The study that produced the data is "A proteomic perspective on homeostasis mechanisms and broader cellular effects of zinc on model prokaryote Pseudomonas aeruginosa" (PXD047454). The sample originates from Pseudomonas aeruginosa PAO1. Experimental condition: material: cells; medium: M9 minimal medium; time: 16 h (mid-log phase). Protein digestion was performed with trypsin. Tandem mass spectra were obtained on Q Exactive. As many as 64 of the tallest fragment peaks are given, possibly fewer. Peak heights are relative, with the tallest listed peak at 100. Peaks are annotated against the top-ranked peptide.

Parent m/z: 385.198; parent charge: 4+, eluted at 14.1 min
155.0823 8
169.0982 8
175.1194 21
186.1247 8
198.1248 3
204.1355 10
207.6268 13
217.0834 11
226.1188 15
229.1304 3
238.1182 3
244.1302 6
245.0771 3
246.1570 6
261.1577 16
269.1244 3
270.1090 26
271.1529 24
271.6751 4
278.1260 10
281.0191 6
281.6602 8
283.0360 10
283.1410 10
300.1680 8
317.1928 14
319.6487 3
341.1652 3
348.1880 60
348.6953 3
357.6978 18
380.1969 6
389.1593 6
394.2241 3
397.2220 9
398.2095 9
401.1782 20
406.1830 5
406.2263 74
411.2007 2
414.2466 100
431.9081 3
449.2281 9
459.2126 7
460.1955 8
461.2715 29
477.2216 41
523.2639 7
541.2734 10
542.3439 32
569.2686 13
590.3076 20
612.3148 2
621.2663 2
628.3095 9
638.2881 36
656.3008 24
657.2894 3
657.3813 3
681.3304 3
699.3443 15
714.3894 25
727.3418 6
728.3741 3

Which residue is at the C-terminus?
Arginine, i.e. R.

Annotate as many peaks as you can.
175.1194 is y(1) +R; 246.1570 is y(2) +A; 317.1928 is y(3) +A; 414.2466 is y(4) +P; 207.6268 is y(4) 2+; 542.3439 is y(5) +K; 271.6751 is y(5) 2+; 714.3894 is y(7) +GD; 357.6978 is y(7) 2+; 406.2263 is y(8) 2+ +P; 271.1529 is y(8) 3+; 431.9081 is y(13) 3+; 245.0771 is b(2) +DE; 401.1782 is b(3) +R; 569.2686 is b(5) +PA; 656.3008 is b(6) +S; 727.3418 is b(7) +A; 229.1304 is y(2)-NH3; 300.1680 is y(3)-NH3; 397.2220 is y(4)-NH3; 348.6953 is y(7)-H2O 2+; 638.2881 is b(6)-H2O; 319.6487 is b(6)-H2O 2+; 217.0834 is a(2); 541.2734 is a(5); 628.3095 is a(6); 699.3443 is a(7); 155.0823 is internal-PG; 169.0982 is internal-PA; 226.1188 is internal-APG; 244.1302 is internal-DK; 270.1090 is internal-PGD

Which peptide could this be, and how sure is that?
DERPASAPGDKPAAR (0.99)